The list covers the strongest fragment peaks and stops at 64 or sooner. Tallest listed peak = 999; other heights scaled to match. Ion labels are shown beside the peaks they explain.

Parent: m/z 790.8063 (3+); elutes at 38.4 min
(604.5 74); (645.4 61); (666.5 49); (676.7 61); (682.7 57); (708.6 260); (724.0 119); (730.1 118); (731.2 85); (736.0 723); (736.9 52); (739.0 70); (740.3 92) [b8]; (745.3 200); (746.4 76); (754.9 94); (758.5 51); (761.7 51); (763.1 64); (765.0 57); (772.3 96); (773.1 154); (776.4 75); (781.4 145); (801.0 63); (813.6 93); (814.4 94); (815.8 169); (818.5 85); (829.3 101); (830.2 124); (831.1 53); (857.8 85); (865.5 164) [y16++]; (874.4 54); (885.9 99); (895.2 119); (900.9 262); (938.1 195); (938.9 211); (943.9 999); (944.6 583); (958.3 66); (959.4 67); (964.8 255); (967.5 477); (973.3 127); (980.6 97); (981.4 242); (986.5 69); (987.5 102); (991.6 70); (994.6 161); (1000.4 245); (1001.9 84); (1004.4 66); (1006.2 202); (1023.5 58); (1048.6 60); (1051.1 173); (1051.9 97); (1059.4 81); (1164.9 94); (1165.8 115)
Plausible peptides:
- ISAVAQAVPVGSILTPHLKELAR - probable
Mods: none
Formula: C107H184N30O30
Calculated mass: 2369.3795 Da
Cleavages seen: 2 of 22
Protein: Bifunctional NAD(P)H-hydrate repair enzyme (nnrE, A0A2T5IPM2)
Species: Trichococcus patagoniensis
Measured neutral mass: 2369.397 Da
Residues the ladder does not order: I1-A7, P9-R23

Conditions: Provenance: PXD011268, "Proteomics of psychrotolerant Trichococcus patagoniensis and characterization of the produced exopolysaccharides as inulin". Sample origin: Trichococcus patagoniensis. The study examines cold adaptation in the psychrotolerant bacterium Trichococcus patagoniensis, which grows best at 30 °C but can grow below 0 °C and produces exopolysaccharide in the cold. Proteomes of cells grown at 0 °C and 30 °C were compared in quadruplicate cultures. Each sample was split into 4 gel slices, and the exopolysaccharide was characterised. The sample: strain: DSM 18806T; material: cells; treatment: growth at 0 °C; extract: French press lysate, in-gel tryptic digest; fraction: gel slice b. Peptides were generated by digestion with trypsin. The instrument in this experiment was LTQ Orbitrap; ions were fragmented by CID. MS2 resolution: low (0.5 m/z tolerance).